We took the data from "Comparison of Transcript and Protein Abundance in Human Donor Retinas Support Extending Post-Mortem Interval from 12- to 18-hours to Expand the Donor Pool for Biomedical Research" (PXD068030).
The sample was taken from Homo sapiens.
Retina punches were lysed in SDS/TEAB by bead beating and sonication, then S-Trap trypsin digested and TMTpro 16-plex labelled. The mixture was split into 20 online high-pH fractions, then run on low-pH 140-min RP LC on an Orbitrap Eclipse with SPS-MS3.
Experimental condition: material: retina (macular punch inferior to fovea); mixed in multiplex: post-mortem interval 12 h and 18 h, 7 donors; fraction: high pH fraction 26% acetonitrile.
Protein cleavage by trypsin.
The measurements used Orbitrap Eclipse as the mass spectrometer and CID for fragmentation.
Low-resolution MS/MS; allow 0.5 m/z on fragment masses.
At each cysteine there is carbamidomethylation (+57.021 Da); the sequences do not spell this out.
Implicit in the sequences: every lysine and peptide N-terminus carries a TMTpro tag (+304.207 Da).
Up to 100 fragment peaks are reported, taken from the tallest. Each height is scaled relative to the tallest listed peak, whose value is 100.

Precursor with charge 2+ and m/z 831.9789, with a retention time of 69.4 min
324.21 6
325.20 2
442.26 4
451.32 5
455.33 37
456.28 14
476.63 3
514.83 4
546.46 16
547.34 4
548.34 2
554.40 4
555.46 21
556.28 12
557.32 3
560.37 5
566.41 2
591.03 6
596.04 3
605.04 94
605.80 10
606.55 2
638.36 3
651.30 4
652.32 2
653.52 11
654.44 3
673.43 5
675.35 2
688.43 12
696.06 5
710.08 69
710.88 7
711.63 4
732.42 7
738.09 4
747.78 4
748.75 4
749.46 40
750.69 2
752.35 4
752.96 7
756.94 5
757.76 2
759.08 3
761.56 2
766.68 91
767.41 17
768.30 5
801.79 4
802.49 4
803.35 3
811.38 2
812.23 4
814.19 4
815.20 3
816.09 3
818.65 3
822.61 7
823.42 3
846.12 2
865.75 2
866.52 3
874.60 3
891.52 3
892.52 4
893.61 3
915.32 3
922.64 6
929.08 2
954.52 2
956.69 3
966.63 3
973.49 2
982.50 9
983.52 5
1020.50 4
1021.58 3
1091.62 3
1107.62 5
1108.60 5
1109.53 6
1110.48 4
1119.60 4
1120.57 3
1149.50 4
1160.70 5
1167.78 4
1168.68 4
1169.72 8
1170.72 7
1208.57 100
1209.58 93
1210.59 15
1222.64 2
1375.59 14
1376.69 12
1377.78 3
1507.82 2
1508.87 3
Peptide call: HNPGGPSSAVPLLL
Confidence: 0.99
Molecular formula: C69[13C]7H124N18[15N]2O21
Share of listed intensity explained: 64%
Specificity: one end was not made by the enzyme
Order not fixed by the main ion series: P3-G5, P6-A9, P11-L13
What each peak is:
442.26  b1+
455.33  y4+
456.28  y4+ isotope
546.46  b9-H2O++
554.40  y5+
555.46  b9++
605.04  b10++
653.52  b3+ or b11++
710.08  b12++ or b4+
749.46  b5-H2O+
766.68  b13++
767.41  b5+
768.30  b5+ isotope
1020.50  b8-H2O+
1091.62  b9-H2O+
1107.62  y12+
1109.53  b9+
1110.48  b9+ isotope
1208.57  b10+
1209.58  b10+ isotope